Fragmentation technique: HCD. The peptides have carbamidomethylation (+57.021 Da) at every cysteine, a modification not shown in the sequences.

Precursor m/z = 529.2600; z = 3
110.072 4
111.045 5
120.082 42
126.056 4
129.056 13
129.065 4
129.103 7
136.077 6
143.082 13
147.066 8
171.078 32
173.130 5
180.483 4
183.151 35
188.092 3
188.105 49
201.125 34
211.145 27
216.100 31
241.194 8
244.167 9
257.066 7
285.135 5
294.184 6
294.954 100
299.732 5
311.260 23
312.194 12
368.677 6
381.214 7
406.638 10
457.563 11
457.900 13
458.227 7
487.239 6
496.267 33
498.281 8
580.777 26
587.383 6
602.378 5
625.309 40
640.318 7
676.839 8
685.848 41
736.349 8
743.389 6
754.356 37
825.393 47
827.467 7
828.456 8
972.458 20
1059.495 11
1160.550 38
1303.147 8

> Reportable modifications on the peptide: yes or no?
No.

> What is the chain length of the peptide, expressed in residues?
The peptide is 14 residues long.

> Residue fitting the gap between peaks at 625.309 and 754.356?
Spacing 129.047 -> glutamate (E), residue mass 129.043.

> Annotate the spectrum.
{"496.27": "y4", "625.31": "y5", "754.36": "y6", "825.39": "y7", "972.46": "y8", "1059.50": "y9", "1160.55": "y10", "580.78": "y10++", "685.85": "y12++", "457.56": "y12+++", "216.10": "b2", "736.35": "y6-H2O", "368.68": "y6-H2O++", "676.84": "y12-H2O++", "743.39": "b7-H2O", "188.11": "a2", "183.15": "int(PL-CO)", "211.15": "int(PL)", "294.18": "int(TPL-H2O)", "312.19": "int(TPL)", "110.07": "immonium H", "120.08": "immonium F", "457.90": "y12+++ isotope"}

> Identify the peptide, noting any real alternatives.
NTPLTSFAEESRPH
Confidence: highly likely, 90%